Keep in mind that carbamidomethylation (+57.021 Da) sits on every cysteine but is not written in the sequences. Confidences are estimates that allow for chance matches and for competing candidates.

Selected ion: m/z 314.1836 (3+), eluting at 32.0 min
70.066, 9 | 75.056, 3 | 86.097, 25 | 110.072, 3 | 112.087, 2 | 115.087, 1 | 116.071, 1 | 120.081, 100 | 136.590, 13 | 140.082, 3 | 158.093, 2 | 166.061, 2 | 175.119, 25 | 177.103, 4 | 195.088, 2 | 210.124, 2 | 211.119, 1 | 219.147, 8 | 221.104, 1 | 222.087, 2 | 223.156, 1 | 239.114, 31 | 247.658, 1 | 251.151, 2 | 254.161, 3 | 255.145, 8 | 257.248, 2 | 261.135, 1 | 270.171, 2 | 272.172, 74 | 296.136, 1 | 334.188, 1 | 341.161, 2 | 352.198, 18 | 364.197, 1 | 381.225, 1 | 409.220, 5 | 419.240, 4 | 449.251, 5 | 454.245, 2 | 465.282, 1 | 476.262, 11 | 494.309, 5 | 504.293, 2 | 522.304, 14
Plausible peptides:
* THILGFPR: 99%
Modifications: none
Elemental formula: C44H69N13O10
Monoisotopic mass: 939.5290 Da
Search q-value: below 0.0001
Source protein: 5-methyltetrahydropteroyltriglutamate--homocysteine methyltransferase (metE, Q0K0V6)
Order taken from the database: T1-H2
Fragment ions:
70.066, 9 <immonium P> | 75.056, 3 <?> | 86.097, 25 <immonium L/I> | 110.072, 3 <immonium H> | 112.087, 2 <immonium R-NH3> | 115.087, 1 <?> | 116.071, 1 <?> | 120.081, 100 <immonium F> | 136.590, 13 <y(2)++> | 140.082, 3 <?> | 158.093, 2 <y(1)-NH3> | 166.061, 2 <?> | 175.119, 25 <y(1)> | 177.103, 4 <?> | 195.088, 2 <?> | 210.124, 2 <y(3)++> | 211.119, 1 <a(2)> | 219.147, 8 <?> | 221.104, 1 <b(2)-H2O> | 222.087, 2 <?> | 223.156, 1 <int. HI-CO> | 239.114, 31 <b(2)> | 247.658, 1 <?> | 251.151, 2 <int. HI> | 254.161, 3 <y(2)-H2O> | 255.145, 8 <y(2)-NH3> | 257.248, 2 <?> | 261.135, 1 <?> | 270.171, 2 <?> | 272.172, 74 <y(2)> | 296.136, 1 <?> | 334.188, 1 <b(3)-H2O> | 341.161, 2 <?> | 352.198, 18 <b(3)> | 364.197, 1 <?> | 381.225, 1 <?> | 409.220, 5 <?> | 419.240, 4 <y(3)> | 449.251, 5 <?> | 454.245, 2 <?> | 465.282, 1 <b(4)> | 476.262, 11 <y(4)> | 494.309, 5 <a(5)> | 504.293, 2 <b(5)-H2O> | 522.304, 14 <b(5)>

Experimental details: The sample was taken from Cupriavidus necator H16. Sample details: strain: H16 (DSM 428); genome: GCA_000009285.2; material: whole cells; setting: chemostat steady state; medium: minimal medium, ammonium limitation (fructose carbon source); dilution rate: 0.25 per hour. Proteins were digested with trypsin. The spectra come from Q Exactive HF, and fragmentation was by HCD.